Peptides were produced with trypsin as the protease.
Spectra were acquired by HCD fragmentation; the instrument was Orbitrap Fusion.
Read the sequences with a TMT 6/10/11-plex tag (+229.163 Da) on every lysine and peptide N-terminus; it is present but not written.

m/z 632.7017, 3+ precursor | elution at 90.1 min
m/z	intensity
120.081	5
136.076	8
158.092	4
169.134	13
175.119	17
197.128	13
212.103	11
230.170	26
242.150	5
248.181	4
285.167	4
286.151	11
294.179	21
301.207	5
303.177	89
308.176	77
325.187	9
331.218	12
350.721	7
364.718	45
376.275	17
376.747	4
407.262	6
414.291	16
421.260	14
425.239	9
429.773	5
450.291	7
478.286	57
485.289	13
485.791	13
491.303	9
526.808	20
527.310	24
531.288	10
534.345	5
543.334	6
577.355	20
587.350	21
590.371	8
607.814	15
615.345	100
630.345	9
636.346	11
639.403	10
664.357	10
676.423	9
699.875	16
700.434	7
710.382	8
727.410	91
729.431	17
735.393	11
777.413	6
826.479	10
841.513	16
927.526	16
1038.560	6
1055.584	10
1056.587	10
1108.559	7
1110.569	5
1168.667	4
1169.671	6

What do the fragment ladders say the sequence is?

Precursor record: m/z 632.7017 | charge 3+ | neutral mass 1895.083 Da.

y ladder, read from the C-terminal end, beginning with water plus a proton (19.018):
y1 175.119: +156.101 = R
y2 303.177: +128.058 = Q
y4 531.288: +228.111 = maybe D + L/I, or E + V, or M + P; order not shown
y6 727.410: +196.122 = maybe P + V; order not shown
y7 826.479: +99.069 = V
y8 927.526: +101.047 = T
y9 1055.584: +128.058 = Q
y10 1168.667: +113.083 = L/I
Subtract the last y ion from the whole peptide (MH+): 727.42 = a gap that this step does not resolve

The b ladder begins at 1.007 (a proton) and is read from the N-terminus:
b1 331.218: +330.211 = T with the terminal +229.16
b2 478.286: +147.068 = F
b3 615.345: +137.059 = H
b5 841.513: +226.168 = tentatively L/I + L/I

The complement of y 1168.667 lies 113.09 from b 615.345: L/I

The steps fix TFHLLQTV(196.122 Da)(228.111 Da)QR, where a mass stands for residues that they leave open. Each L may be isoleucine.

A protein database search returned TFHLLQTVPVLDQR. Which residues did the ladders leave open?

- PV: calculated 196.121, observed 196.122
- LD: calculated 228.111, observed 228.111
Whole peptide: calculated 1895.083 Da, measured 1895.083.

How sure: 99%
Ions assigned:
ion	m/z
Imm-F	120.081
y1-NH3	158.092
int(VP-CO)	169.134
y1	175.119
int(VP)	197.128
whole tag	230.170
int(LQ)	242.150
y2-H2O	285.167
y2-NH3	286.151
y2	303.177
b3^2	308.176
b1	331.218
b4^2	364.718
b5^2	421.260
int(PVLD)	425.239
a2	450.291
b2	478.286
b6^2	485.289
b6^2+i	485.791
b7-H2O^2	526.808
b7-H2O^2+i	527.310
y4	531.288
a3	587.350
b3	615.345
y6-NH3	710.382
y6	727.410
y7	826.479
b5	841.513
y8	927.526
y9-NH3	1038.560
y9	1055.584
y9+i	1056.587
y10	1168.667
y10+i	1169.671